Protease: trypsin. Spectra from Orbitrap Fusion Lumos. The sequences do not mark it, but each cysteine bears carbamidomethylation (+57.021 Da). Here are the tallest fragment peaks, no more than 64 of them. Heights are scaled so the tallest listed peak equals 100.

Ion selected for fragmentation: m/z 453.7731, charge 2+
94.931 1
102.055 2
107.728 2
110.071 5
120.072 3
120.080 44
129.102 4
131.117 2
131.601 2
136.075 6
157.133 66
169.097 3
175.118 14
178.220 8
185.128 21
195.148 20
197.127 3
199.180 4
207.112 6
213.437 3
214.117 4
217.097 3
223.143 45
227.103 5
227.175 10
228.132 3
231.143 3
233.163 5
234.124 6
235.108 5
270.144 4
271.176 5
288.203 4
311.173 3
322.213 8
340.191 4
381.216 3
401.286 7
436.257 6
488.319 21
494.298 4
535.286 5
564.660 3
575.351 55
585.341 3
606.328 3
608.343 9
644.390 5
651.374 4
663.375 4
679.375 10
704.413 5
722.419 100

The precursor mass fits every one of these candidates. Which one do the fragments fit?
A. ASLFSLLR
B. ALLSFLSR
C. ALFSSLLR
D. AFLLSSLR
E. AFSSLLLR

C. Match counts for b and y ions: 4 for A, 3 for B, 7 for C, 3 for D and 3 for E.

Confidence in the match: almost certain, 99%
Matched peaks: 120.08: F immonium, 157.13: a_2, 175.12: y_1, 185.13: b_2, 199.18: int. LL-CO, 207.11: int. FS-CO, 217.10: int. FS-H2O, 227.18: int. LL, 235.11: int. FS, 271.18: y_2-NH3, 288.20: y_2, 401.29: y_3, 488.32: y_4, 575.35: y_5, 704.41: y_6-H2O, 722.42: y_6